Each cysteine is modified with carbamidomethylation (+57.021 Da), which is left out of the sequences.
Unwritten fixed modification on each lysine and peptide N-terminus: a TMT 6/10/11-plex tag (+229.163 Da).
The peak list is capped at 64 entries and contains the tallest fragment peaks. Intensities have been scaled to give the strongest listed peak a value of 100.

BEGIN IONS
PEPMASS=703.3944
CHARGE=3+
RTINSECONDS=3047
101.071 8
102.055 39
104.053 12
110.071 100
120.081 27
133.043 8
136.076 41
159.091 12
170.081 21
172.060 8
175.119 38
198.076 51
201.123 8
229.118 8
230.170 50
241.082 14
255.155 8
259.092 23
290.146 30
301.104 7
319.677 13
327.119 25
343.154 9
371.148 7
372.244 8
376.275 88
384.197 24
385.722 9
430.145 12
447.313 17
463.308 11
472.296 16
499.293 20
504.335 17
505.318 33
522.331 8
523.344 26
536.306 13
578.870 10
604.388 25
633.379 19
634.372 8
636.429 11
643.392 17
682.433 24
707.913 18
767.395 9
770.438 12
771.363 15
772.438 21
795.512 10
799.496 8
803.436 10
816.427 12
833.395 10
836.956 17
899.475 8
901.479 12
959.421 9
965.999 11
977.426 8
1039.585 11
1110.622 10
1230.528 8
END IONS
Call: LEPIIEDAVEHEQK - very strong, 99%
Calculated monoisotopic mass: 2107.1567 Da
Error: +2.2 ppm
Intensity explained: 35%
Cleavages seen: 10 of 13
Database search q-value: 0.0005
From protein: Upstream-binding protein 1 (UBP1, Q9NZI7)
Residues: 276-289
Protein's organism: Homo sapiens
Order not fixed by the main ion series: L1-E2, P3-I4, E6-D7
Peak annotations:
- 376.275: y1
- 504.335: y2
- 633.379: y3
- 770.438: y4
- 385.722: y4^2
- 899.475: y5
- 472.296: b2
- 682.433: b4
- 795.512: b5
- 1039.585: b7
- 1110.622: b8
- 101.071: Q immonium
- 102.055: E immonium
- 110.071: H immonium
- 230.170: cleaved tag

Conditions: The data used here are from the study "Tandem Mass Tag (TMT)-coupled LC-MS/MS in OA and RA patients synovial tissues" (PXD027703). Source species: Homo sapiens. Sample conditions: run type: fraction series; material: synovial tissue; mixed groups: rheumatoid arthritis pools and osteoarthritis pools; extract: high pH reversed-phase peptide fraction. The peptides come from proteins digested with trypsin. Instrument: Q Exactive (fragmentation by HCD).